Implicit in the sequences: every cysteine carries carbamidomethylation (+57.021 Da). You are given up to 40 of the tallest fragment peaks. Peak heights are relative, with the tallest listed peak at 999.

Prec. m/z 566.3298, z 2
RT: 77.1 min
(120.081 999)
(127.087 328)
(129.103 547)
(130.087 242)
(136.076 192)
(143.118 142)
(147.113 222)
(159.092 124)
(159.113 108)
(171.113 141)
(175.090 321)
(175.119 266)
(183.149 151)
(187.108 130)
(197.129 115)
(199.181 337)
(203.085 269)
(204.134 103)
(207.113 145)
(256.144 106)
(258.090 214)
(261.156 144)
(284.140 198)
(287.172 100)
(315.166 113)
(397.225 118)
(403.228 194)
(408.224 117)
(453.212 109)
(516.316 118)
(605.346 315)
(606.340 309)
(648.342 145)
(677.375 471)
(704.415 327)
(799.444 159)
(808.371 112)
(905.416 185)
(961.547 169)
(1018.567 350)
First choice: IGSGLVTVMVR - almost certain
Theoretical neutral mass: 1130.6482 Da
Matched intensity: 21%
Bonds covered: 6 of 10
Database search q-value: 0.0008
Observed mass: 1130.645 Da
Labelled peaks: 143.118 -> a2, 171.113 -> b2, 175.119 -> y1, 287.172 -> a4, 315.166 -> b4, 605.346 -> y5, 704.415 -> y6, 961.547 -> y9, 1018.567 -> y10

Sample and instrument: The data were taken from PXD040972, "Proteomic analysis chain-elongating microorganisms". Sample details: organism: Clostridium kluyveri-dominated enrichment culture; material: cell pellet; medium: mineral medium. Protein digestion was performed with trypsin. The measurements used Q Exactive as the mass spectrometer and HCD for fragmentation.